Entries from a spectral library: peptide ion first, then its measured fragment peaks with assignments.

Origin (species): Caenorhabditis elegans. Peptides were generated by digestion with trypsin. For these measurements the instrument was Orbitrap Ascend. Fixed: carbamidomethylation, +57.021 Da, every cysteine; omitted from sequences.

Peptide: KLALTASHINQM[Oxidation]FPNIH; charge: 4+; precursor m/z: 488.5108
110.071 14 imm(H)
120.081 82 imm(F)
120.555 3
120.561 4
120.567 7
120.574 8
120.580 4
120.586 3
129.102 26
136.076 9
143.481 4
147.113 3
155.118 2
156.077 34 y1
157.134 5 int(LA-CO)
175.119 4
183.149 3
185.128 4 int(LA)
197.165 5
199.180 26
212.103 27 int(PN)
227.175 7
240.632 14 y4^2
242.186 3 b2
267.116 3
269.161 15 y2
313.222 3 b3
325.187 17 int(PNI)
344.539 2
373.255 5
383.204 8 y3
393.227 7 b11^3
394.172 4
397.748 3
400.985 4
405.898 5
411.745 7 b8^2
412.879 5
415.233 3
420.907 3
426.308 5 b4
436.235 2
436.568 6
442.239 11 b12^3
444.259 3
454.921 5
460.597 7
462.246 4 y4-H2O
463.998 3
464.247 3
468.048 3
468.252 7
468.288 3 b9^2
468.506 6
472.256 3 int(FPNI)
472.511 10 precursor-CH4SO^4
472.762 9 precursor-CH4SO^4 13C
480.256 100 y4
486.338 3
492.244 8
509.345 2 b5-H2O
510.277 4
516.796 3 b10-NH3^2
517.334 3
525.309 41 b10^2
533.822 40
543.362 9
549.288 3
575.340 9
580.332 4 b11-H2O^2
580.826 14 b11-NH3^2
587.318 3
588.373 4
589.338 73 b11^2
591.812 10
605.330 2
618.815 6
619.318 8
619.820 10
627.326 19 y5
630.855 3
631.359 4
639.311 3
645.337 2
647.328 7
653.849 3 b12-H2O^2
654.345 10 b12-NH3^2
655.840 3
656.339 3
660.373 4
662.855 34 b12^2
690.432 5
751.435 40
752.370 3
822.485 5 b8
864.519 4
935.564 4 b9
936.487 3
1019.539 2
1049.594 4
Est. probability: 99%

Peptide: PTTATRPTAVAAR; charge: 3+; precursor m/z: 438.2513
110.071 8
116.071 1
120.568 1
126.091 1
129.102 8
145.097 1 int(TA-CO)
153.102 1
158.092 2 y1-NH3
171.113 19 a2
173.092 1 int(TA)
175.119 9 y1
181.097 4 b2-H2O
185.092 1
187.144 1
199.108 9 b2
223.155 5
229.129 2 y2-NH3
240.134 1
241.129 1
246.156 1 y2
251.150 7
282.145 2 b3-H2O
314.674 1 b6^2
316.161 1
317.194 2 y3
333.188 5
362.182 2
373.729 1
374.193 4
380.193 1
383.197 3
393.891 4
416.261 1 y4
417.569 1
421.254 1 y8^2
426.242 7
430.240 1 int(TATR)
431.902 4
432.236 5
432.576 3 precursor-NH3^3
446.272 7
466.762 1
471.777 7 y9^2
487.298 1 y5
497.235 1
507.296 17 y10^2
522.277 2
531.284 5
535.807 4
538.262 1
547.320 13
548.816 4 y11-H2O^2
557.820 86 y11^2
566.257 6
577.327 2
583.282 2
586.331 6
587.825 4
590.333 9
599.338 6 y12-H2O^2
608.343 100 y12^2
613.336 10
618.357 10
628.336 1 b6
685.399 13 y7
694.349 2
746.450 1
825.472 1
869.486 1
899.495 1
925.521 2 y9-NH3
940.523 2
970.537 1
996.554 1 b10
1041.569 2
Est. probability: 99%